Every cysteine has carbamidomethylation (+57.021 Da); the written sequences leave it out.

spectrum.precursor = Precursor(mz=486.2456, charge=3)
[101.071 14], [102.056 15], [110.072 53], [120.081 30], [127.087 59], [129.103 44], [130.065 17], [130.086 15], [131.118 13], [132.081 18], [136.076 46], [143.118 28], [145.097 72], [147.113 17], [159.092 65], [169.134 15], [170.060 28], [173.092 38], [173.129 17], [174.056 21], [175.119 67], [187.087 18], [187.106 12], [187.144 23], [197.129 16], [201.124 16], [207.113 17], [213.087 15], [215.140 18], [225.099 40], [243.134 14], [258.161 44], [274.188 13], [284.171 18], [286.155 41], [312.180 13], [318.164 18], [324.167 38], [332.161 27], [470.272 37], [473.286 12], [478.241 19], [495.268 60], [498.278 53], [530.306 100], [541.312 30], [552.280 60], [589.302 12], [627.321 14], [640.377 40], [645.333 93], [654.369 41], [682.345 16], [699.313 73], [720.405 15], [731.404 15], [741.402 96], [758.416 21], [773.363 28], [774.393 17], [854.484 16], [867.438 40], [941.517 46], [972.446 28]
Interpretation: SHVIDM(ox)LDGNALR
Certainty: firm, 99%
Explained intensity: 27%
Bond coverage: 8 of 12
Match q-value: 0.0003
Protein match: Formate-dependent phosphoribosylglycinamide formyltransferase (purT, A0A7H8UFW8)
Position in protein: 56-68
Protein's organism: Enterobacter cloacae
Measured neutral mass: 1455.715 Da
Stretches of unproven order: S1-H2, I4-D5, N10-L12
Peak labels:
y5	530.306
y6	645.333
b6	699.313
y1	175.119
b5	552.280
imm H	110.072
b2	225.099
b3	324.167
y7	758.416
y6-H2O	627.321
y4	473.286

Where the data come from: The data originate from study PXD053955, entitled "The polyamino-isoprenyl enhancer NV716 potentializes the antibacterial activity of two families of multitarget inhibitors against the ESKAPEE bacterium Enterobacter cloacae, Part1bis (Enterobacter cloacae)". Source organism: Enterobacter cloacae. Sample conditions: strain: ATCC 23355; material: cell lysate; extract: streptavidin enrichment of click-labelled proteins. The proteins were cleaved with trypsin. The instrument used was Q Exactive Plus. Fragment peaks have been charge-reduced to 1+ wherever their charge could be determined.